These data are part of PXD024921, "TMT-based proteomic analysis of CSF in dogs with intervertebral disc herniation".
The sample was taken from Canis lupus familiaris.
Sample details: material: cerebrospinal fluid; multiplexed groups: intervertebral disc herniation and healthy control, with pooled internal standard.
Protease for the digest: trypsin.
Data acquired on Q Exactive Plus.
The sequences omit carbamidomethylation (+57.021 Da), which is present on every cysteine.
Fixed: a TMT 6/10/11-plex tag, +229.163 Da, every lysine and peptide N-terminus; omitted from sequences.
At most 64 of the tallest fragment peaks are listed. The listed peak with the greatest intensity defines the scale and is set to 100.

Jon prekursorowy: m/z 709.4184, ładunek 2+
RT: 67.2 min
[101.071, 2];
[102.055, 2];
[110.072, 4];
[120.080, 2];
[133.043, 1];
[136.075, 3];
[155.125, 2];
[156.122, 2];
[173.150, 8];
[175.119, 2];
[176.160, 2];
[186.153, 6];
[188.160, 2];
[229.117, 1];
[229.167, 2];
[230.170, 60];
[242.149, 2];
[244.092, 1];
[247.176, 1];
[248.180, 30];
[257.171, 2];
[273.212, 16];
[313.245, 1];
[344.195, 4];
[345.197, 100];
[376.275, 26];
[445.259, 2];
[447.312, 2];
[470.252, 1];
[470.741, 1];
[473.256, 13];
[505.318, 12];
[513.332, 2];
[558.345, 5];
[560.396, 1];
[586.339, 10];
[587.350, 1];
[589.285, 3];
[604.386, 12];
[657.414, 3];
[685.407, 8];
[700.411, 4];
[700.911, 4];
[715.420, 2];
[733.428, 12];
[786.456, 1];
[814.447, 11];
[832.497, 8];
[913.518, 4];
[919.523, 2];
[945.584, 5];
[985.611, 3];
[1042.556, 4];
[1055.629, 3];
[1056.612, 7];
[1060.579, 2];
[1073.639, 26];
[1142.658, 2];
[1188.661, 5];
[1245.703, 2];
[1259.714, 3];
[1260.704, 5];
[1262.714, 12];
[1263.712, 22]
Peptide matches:
* N[Deamidated]QLVEVEK, 99%
Formula: C57[13C]8H110N12[15N]2O20
Precursor error: -0.5 ppm
Intensity explained: 68%
Bonds covered: 7 of 7
Order not fixed by the main ion series: none
Fragment matches:
y1	376.275
y2	505.318
y3	604.386
y4	733.428
y5	832.497
y6	945.584
y7	1073.639
b1	345.197
b2	473.256
b3	586.339
b4	685.407
b5	814.447
b6	913.518
b7	1042.556
y4-H2O	715.420
y7-H2O	1055.629
y7-NH3	1056.612
a2	445.259
a3	558.345
a4	657.414
a5	786.456
p-H2O++	700.411
p-NH3++	700.911
internal VE	229.117
internal QL	242.149
immonium Q	101.071
immonium E	102.055
intact tag	230.170